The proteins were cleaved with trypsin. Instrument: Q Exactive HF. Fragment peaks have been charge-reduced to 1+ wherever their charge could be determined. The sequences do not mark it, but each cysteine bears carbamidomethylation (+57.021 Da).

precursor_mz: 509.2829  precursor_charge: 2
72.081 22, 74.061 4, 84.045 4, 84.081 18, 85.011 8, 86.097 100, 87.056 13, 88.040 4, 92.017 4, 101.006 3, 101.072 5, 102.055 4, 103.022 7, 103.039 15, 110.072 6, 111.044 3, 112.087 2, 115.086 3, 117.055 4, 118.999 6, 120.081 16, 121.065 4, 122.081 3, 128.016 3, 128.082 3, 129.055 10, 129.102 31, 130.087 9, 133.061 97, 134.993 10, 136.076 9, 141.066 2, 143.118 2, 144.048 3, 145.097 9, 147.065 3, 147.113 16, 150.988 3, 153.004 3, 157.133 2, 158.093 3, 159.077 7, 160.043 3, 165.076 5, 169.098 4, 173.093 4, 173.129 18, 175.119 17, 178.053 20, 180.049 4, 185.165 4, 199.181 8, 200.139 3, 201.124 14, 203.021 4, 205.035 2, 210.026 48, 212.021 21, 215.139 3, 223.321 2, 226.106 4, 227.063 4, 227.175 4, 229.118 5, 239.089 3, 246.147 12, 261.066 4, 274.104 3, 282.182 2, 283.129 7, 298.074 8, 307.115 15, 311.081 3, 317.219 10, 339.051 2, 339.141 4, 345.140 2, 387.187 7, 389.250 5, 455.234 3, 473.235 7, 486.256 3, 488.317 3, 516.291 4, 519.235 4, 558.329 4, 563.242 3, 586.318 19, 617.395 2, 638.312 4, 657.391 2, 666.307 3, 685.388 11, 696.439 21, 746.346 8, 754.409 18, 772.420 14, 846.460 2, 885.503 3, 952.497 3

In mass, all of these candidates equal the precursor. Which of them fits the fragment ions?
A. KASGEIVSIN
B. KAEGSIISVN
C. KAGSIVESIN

Candidate A. Counting the matched b and y ions gives 8 for A, 5 for B and 6 for C.

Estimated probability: 0.99
Explained peaks: 133.061: y1; 246.147: y2; 200.139: b2; 473.235: b5; 586.318: b6; 685.388: b7; 772.420: b8; 885.503: b9; 229.118: y2-NH3; 754.409: b8-H2O; 558.329: a6; 657.391: a7; 274.104: int(SGE); 345.140: int(ASGE); 387.187: int(SGEI); 72.081: imm. V; 84.045: imm. E-H2O; 84.081: imm. K-NH3; 86.097: imm. L/I; 87.056: imm. N; 102.055: imm. E